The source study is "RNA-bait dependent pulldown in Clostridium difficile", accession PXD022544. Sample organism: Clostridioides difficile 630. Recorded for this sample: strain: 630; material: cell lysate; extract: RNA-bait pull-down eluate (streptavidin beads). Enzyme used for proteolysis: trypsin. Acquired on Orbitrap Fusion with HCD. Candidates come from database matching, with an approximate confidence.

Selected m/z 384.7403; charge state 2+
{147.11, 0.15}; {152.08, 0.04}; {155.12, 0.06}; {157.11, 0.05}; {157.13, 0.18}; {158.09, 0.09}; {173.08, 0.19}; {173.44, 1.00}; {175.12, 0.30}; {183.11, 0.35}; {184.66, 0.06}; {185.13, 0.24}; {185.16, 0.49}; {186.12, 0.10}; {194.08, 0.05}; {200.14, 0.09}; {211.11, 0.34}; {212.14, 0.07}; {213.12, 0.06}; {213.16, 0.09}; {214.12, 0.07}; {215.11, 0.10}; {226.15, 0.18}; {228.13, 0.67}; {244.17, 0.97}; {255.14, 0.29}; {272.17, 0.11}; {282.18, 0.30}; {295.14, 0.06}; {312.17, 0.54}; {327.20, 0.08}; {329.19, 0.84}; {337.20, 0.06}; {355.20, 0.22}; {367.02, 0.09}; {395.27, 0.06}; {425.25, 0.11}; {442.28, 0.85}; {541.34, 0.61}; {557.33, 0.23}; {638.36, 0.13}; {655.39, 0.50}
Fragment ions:
175.12  y_1
272.17  y_2
329.19  y_3
442.28  y_4
541.34  y_5
655.39  y_6
228.13  b_2
327.20  b_3
157.11  y_1-H2O
158.09  y_1-NH3
255.14  y_2-NH3
312.17  y_3-NH3
425.25  y_4-NH3
638.36  y_6-NH3
211.11  b_2-NH3
200.14  a_2
185.16  VI-CO internal
186.12  NV-CO internal
213.16  VI internal
214.12  NV internal
Candidate: LNVIGPR
Reliability: 99%
Error: +0.9 ppm
Bond coverage: 6 of 6
Protein match: Ribonuclease J (rnj, Q18BF6)
Order taken from the database: none